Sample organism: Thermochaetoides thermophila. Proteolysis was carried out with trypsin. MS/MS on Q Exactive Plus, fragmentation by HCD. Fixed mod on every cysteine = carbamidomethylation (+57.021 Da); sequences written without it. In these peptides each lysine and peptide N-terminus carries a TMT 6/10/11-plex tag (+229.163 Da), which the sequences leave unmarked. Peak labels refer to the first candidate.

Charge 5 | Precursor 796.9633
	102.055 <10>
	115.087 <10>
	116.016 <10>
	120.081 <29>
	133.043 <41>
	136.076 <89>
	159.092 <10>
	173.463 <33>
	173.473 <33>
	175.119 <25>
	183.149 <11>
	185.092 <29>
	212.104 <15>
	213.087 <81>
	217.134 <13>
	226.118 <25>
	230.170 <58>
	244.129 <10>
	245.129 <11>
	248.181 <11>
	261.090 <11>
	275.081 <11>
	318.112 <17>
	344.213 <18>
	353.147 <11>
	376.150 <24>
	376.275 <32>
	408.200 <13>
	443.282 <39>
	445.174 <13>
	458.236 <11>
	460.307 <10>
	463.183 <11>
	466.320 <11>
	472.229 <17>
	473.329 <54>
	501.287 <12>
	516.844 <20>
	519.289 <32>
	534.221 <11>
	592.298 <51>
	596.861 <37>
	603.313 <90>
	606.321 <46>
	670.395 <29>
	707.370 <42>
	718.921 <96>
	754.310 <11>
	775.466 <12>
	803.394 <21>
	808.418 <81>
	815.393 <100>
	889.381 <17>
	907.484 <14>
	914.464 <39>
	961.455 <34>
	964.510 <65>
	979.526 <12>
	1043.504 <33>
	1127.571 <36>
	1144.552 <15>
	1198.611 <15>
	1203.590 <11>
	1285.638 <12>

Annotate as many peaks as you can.
  175.119 y(1)
  519.289 y(5)
  606.321 y(6)
  707.370 y(7)
  808.418 y(8)
  907.484 y(9)
  964.510 y(10)
  1127.571 y(11)
  1198.611 y(12)
  1285.638 y(13)
  344.213 b(1)
  443.282 b(2)
  603.313 b(3)
  815.393 b(5)
  914.464 b(6)
  1043.504 b(7)
  1144.552 b(8)
  185.092 int PD-CO
  213.087 int PD
  261.090 int ME
  275.081 int NC
  318.112 int MEG
  376.150 int PDY
  463.183 int PDYS
  534.221 int PDYSA
  102.055 immonium E
  133.043 immonium C(cam)
  136.076 immonium Y
  230.170 whole tag

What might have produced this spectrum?
NVCPDVETCAQNCIMEGIPDYSAYGVTTSGSSLR - 0.99

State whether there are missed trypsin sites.
Count: 0.

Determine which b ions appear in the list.
b1, b2, b3, b5, b6, b7 and b8.

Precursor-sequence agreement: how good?
The mass error is -2.5 ppm, as the calculated m/z is 796.9653.